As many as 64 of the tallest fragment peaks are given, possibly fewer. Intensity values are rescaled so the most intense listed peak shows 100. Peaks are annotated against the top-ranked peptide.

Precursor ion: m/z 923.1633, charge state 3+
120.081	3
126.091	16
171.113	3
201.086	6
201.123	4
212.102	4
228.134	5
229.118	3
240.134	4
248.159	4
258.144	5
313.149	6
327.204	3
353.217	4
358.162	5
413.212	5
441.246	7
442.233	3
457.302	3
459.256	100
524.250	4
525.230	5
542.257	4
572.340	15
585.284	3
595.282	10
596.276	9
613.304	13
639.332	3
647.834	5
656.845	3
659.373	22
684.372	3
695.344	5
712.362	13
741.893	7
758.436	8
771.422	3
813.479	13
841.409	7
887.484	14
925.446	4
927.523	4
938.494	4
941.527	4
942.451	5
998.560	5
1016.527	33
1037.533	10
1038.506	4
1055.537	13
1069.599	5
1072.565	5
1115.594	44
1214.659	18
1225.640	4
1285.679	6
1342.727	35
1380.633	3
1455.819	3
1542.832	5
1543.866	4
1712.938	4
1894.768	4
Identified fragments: no assignments
Suggested sequence: unknown
Precursor neutral mass: 2766.468 Da

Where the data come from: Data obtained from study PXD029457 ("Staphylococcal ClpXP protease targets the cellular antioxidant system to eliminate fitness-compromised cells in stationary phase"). Source species: Staphylococcus aureus. Proteins were subjected to digestion with trypsin. Run on Orbitrap Fusion Lumos.